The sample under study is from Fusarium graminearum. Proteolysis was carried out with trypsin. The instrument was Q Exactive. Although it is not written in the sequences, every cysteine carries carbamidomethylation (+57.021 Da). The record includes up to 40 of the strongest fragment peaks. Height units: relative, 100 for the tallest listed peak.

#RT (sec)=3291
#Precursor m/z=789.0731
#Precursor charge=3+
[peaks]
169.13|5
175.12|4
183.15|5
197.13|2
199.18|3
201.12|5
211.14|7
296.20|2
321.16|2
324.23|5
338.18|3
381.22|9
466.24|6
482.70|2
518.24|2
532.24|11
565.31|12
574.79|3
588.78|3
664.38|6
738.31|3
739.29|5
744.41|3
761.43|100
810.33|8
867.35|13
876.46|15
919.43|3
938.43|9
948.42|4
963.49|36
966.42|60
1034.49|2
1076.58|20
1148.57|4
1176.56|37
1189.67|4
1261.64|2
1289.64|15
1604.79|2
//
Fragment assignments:
- 175.12: y1 +R
- 338.18: y2 +Y
- 466.24: y3 +Q
- 565.31: y4 +V
- 664.38: y5 +V
- 761.43: y6 +P
- 381.22: y6++
- 876.46: y7 +D
- 963.49: y8 +S
- 1076.58: y9 +I
- 1189.67: y10 +I
- 739.29: b6
- 810.33: b7 +A
- 867.35: b8 +G
- 966.42: b9 +V
- 532.24: b10++ +P
- 1176.56: b11 +L
- 588.78: b11++
- 1289.64: b12 +I
- 1604.79: b15 +ISD
- 321.16: y2-NH3
- 744.41: y6-NH3
- 201.12: a2
- 938.43: a9
- 1148.57: a11
- 1261.64: a12
- 169.13: internal-VP-CO
- 183.15: internal-PL-CO
- 197.13: internal-VP
- 211.14: internal-PL
- 296.20: internal-PVV
- 324.23: internal-PLI
Candidate peptides: {"DLEEDHAGVPLIISDPVVQYR": "99%"}
Theoretical neutral mass: 2364.1961 Da
Precursor error: +0.6 ppm
Explained intensity: 95%
Protein: Elongation factor 2 (FUG_LOCUS187912, A0A2H3G3C5)
Species: Gibberella zeae
Order not fixed by the main ion series: D1-H6